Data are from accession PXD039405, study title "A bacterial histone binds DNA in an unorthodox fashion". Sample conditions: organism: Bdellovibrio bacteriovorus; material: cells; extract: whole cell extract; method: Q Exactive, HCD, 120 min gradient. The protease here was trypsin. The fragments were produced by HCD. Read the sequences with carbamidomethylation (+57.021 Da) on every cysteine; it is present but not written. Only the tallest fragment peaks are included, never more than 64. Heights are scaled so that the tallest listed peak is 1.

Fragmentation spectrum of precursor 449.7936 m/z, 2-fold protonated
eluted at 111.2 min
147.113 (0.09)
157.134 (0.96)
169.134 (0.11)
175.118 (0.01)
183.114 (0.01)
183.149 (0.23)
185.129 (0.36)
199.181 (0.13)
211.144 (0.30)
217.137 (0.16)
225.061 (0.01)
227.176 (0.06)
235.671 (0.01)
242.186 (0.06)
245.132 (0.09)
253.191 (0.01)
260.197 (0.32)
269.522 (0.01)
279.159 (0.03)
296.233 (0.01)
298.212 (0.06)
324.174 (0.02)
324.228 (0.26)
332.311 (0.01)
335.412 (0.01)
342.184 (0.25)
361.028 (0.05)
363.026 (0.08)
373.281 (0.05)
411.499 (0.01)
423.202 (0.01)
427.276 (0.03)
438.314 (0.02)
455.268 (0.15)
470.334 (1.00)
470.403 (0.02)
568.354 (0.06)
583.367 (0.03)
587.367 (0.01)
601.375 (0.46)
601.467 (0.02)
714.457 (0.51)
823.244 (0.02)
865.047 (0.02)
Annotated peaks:
y1 147.113
a2 157.134
int PI-CO 183.149
b2 185.129
int LI-CO 199.181
int PI 211.144
int IM-CO 217.137
int LI 227.176
y4^2 235.671
y2-H2O 242.186
int IM 245.132
y2 260.197
b3 298.212
int PIL 324.228
int IMP 342.184
y3 373.281
int LIMP 455.268
y4 470.334
y5 601.375
y6 714.457
Best match: ALIMPILK 99%
PTMs: none
Calculated monoisotopic mass: 897.5721 Da
Precursor mass error: +0.6 ppm
Share of listed intensity explained: 90%
Bonds covered: 6 of 7
Protein: BLUF domain-containing protein (B9G79_14655, A0A1Z3NB84)
Position in protein: 125-132
Protein's organism: Bdellovibrio bacteriovorus
Neutral mass: 897.573 Da